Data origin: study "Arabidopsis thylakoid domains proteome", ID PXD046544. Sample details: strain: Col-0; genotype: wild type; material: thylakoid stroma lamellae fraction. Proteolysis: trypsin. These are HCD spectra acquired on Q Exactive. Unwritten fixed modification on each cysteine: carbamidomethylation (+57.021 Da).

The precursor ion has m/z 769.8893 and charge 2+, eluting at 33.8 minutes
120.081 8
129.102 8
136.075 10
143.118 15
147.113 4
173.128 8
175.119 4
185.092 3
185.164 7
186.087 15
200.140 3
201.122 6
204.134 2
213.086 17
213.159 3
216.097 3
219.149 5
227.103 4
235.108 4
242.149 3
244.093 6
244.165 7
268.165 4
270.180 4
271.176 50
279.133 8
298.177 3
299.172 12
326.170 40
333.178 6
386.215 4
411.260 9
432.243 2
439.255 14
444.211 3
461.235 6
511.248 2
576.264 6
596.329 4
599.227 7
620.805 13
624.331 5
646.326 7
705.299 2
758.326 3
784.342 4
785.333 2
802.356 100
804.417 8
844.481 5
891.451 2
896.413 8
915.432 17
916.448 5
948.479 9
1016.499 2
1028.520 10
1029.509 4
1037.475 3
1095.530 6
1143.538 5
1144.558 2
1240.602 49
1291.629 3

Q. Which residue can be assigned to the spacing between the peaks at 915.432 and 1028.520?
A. Here the gap is 113.088, a match for leucine or isoleucine (L/I) with its residue mass of 113.084.

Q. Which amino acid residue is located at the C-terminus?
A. K, that is, lysine.

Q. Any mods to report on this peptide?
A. No, none.

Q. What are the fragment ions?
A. 147.113: y1, 204.134: y2, 333.178: y3, 461.235: y4, 576.264: y5, 705.299: y6, 802.356: y7, 915.432: y8, 1028.520: y9, 1143.538: y10, 1240.602: y11, 620.805: y11^2, 186.087: b3, 299.172: b4, 511.248: b6, 624.331: b7, 129.102: y1-H2O, 444.211: y4-NH3, 784.342: y7-H2O, 785.333: y7-NH3, 271.176: a4, 185.092: internal-PD-CO, 213.086: internal-PD, 216.097: internal-DQ-CO, 227.103: internal-PE, 244.093: internal-DQ, 268.165: internal-GIP, 326.170: internal-IPD, 439.255: internal-IPDI, 599.227: internal-PEDQE

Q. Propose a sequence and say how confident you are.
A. AGGIPDIIPEDQEGK - very high